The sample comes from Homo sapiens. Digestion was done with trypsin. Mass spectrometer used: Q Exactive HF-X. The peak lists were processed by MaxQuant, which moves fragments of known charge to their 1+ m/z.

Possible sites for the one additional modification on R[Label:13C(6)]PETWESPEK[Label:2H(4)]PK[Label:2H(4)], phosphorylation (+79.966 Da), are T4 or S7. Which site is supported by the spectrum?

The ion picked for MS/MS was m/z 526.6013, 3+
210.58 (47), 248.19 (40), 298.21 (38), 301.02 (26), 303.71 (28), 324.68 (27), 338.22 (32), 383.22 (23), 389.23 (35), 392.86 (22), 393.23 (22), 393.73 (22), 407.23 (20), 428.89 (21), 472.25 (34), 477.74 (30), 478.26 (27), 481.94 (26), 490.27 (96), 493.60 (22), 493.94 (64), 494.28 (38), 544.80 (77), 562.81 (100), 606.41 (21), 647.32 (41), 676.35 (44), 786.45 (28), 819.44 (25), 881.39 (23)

The answer is S7, corresponding to R[Label:13C(6)]PETWES[Phospho]PEK[Label:2H(4)]PK[Label:2H(4)]. b4 at 490.27 and b5 at 676.35: consistent with S7, not with T4.

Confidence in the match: very high, 99%
Assignments: b4 at 490.27, precursor-H3PO4(3+) at 493.94, b5 at 676.35, y2 at 248.19, b3 at 389.23, y6-H3PO4(2+) at 338.22, y5(2+) at 303.71, y5 at 606.41